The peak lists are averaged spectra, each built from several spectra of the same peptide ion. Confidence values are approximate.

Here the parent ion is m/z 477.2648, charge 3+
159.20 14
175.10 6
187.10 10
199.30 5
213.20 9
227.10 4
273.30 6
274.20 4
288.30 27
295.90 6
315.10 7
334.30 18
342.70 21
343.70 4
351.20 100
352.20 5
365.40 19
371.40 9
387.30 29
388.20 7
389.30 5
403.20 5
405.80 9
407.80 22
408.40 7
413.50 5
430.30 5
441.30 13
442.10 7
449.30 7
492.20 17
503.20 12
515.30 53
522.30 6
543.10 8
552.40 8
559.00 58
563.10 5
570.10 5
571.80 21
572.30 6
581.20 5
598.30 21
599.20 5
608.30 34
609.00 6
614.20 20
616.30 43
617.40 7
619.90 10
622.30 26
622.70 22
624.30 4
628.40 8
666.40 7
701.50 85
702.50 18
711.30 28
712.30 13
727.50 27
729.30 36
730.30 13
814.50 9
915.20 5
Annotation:
ion	m/z
y1	175.10
y2	288.30
y3	387.30
y4	515.30
y5	701.50
y5^2	351.20
y6	814.50
y6^2	407.80
y10^2	622.30
b2	187.10
b5	503.20
b6	616.30
b7	729.30
b7^2	365.40
b10^2	571.80
b11^2	628.40
b6-H2O	598.30
b7-H2O	711.30
imm. W	159.20
b6-H2O+i	599.20
b6+i	617.40
y5+i	702.50
b7-H2O+i	712.30
b7+i	730.30
Candidate peptides:
#1 SVSNDLIWQVIR - secure, 99%
PTMs: none | Chemical formula: C64H104N18O19 | Matched intensity: 60% | From protein: Large ribosomal subunit protein eL28 (rpl44, O14069) | Taxon: Schizosaccharomyces pombe | Order taken from the database: S1-V2, S3-D5

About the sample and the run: The sample originates from Schizosaccharomyces pombe. Ions fragmented via CID. Fragments were measured at unit resolution, so match them within 0.5 m/z.